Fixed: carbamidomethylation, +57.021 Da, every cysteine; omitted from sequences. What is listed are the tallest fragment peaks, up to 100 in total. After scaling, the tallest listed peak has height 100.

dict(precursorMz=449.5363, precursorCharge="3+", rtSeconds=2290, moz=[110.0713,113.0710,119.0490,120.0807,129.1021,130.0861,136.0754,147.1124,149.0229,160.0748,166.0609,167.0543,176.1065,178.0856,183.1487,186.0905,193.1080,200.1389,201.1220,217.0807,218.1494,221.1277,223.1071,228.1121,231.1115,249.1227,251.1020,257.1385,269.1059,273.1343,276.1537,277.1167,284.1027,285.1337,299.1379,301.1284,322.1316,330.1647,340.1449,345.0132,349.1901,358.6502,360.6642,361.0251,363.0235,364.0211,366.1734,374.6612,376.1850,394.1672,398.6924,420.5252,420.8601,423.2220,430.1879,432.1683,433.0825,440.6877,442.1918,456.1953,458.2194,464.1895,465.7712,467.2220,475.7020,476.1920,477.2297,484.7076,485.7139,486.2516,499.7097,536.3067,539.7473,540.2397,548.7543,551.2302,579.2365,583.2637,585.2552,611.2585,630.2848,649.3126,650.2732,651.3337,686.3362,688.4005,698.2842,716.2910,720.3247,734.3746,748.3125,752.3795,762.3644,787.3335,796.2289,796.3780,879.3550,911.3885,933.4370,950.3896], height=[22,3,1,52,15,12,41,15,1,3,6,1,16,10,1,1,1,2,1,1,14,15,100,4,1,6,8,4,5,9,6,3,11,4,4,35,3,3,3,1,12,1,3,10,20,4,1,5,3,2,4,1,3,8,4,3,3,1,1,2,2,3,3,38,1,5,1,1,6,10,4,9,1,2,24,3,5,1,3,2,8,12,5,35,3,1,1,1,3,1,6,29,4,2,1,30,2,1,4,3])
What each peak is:
147.1124: y1 +K
218.1494: y2 +A
349.1901: y3 +M
486.2516: y4 +H
649.3126: y5 +Y
796.3780: y6 +F
398.6924: y6 2+
933.4370: y7 +H
467.2220: y7 2+
548.7543: y8 2+ +Y
366.1734: y8 3+
630.2848: y9 2+ +Y
420.5252: y9 3+
251.1020: b2 +SY
499.7097: b7 2+
129.1021: y1-H2O
130.0861: y1-NH3
200.1389: y2-H2O
201.1220: y2-NH3
540.2397: y8-NH3 2+
223.1071: a2
257.1385: internal HF-CO
269.1059: internal HM
273.1343: internal YH-CO
285.1337: internal HF
301.1284: internal YH
340.1449: internal HMA
432.1683: internal YHM
464.1895: internal YYH
579.2365: internal FYHM
585.2552: internal HFYH
611.2585: internal YYHF
110.0713: immonium H
120.0807: immonium F
136.0754: immonium Y
Sequences that fit:
1) SYYHFYHMAK: firm, 99%
Mods: none
Theoretical neutral mass: 1345.5914 Da

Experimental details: In terms of species, the sample is from Homo sapiens. Frag. method: HCD.